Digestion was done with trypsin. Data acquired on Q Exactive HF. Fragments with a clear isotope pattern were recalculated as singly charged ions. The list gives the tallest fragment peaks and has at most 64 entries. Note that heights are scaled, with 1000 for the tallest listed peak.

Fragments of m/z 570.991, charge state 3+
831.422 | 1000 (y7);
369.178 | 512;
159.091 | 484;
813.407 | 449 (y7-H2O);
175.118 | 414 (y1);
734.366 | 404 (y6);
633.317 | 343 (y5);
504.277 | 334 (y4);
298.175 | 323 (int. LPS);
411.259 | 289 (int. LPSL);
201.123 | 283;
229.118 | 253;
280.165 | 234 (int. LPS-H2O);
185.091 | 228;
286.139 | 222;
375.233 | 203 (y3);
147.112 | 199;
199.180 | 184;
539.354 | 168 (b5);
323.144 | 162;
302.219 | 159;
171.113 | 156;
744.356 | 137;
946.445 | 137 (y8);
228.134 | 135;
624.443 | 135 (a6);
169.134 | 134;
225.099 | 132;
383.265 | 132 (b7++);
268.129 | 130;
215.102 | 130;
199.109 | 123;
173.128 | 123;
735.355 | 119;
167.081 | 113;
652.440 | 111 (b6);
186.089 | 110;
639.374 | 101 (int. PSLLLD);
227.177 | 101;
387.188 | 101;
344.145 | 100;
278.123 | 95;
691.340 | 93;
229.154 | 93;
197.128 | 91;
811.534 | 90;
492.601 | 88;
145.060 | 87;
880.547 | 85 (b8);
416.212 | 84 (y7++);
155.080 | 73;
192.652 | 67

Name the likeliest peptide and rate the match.
KLPSLLLDPTEETVR
Confidence: very strong, 99%

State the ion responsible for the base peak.
You are looking at y7 at m/z 831.422, which corresponds to the last 7 residues (PTEETVR), charge 1+.